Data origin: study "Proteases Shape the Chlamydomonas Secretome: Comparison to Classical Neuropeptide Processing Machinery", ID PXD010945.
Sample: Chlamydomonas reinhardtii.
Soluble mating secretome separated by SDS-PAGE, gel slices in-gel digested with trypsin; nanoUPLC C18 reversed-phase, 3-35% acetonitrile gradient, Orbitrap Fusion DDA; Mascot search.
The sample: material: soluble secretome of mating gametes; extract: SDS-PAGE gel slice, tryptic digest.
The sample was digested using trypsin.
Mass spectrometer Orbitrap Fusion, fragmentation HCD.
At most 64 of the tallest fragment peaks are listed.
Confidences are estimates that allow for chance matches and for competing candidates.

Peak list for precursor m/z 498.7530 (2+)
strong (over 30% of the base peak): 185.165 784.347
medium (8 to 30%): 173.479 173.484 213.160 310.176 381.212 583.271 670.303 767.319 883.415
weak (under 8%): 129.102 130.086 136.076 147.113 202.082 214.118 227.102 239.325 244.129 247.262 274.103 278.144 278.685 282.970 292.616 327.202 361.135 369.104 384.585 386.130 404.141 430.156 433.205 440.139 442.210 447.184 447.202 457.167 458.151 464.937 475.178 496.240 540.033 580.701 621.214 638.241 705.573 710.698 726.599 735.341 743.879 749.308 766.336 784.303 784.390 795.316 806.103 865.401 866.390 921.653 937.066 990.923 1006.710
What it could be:
1) LVNSSDAYK: 99%
Modified residues: none | Precursor error: -0.9 ppm | Intensity explained: 77% | From protein: heme oxygenase (biliverdin-producing) (CHLRE_10g423500v5, A0A2K3D9D4)
Fragment matches:
129.102 → y1-H2O+
130.086 → y1-NH3+
136.076 → imm. Y
147.113 → y1+
185.165 → a2+
202.082 → internal NS
213.160 → b2+
214.118 → internal VN
274.103 → internal SDA
310.176 → y2+
327.202 → b3+
361.135 → internal SSDA
381.212 → y3+
404.141 → internal NSSD
433.205 → y8-H2O++
442.210 → y8++
496.240 → y4+
583.271 → y5+
670.303 → y6+
766.336 → y7-H2O+
767.319 → y7-NH3+
784.347 → y7+
865.401 → y8-H2O+
866.390 → y8-NH3+
883.415 → y8+